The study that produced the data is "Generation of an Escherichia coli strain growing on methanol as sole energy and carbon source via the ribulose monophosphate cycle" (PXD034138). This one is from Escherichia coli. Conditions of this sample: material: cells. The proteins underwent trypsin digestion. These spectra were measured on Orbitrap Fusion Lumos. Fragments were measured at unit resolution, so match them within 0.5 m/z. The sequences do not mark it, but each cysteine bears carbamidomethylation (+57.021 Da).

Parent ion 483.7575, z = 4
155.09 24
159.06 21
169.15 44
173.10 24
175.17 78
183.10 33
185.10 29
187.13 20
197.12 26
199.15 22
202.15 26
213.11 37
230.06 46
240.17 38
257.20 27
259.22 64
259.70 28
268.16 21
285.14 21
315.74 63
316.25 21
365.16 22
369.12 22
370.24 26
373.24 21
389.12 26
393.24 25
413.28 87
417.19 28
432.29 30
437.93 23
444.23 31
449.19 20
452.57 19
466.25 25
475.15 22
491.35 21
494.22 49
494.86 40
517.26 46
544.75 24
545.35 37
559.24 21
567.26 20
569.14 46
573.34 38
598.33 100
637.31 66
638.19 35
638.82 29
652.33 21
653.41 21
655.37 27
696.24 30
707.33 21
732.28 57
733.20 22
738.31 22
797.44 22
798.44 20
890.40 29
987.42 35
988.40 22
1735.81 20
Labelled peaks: 175.17 is y1; 257.20 is a2; 268.16 is b2-NH3; 285.14 is b2; 365.16 is b6(2+); 413.28 is b11(3+); 417.19 is y6(2+); 432.29 is b3; 494.22 is y8(2+); 544.75 is y9(2+); 545.35 is b4; 567.26 is y4; 696.24 is y5; 738.31 is b13-H2O(2+); 890.40 is y7; 987.42 is y8; 988.40 is y8+i
Sequences that fit:
- RKFIIADTPGHEQYTR	99%
Modifications: none; Molecular formula: C86H134N26O25; Mass error: -0.2 ppm; Matched intensity: 28%; Bonds covered: 11 of 15; Taxon: Escherichia coli; Precursor neutral mass: 1931.001 Da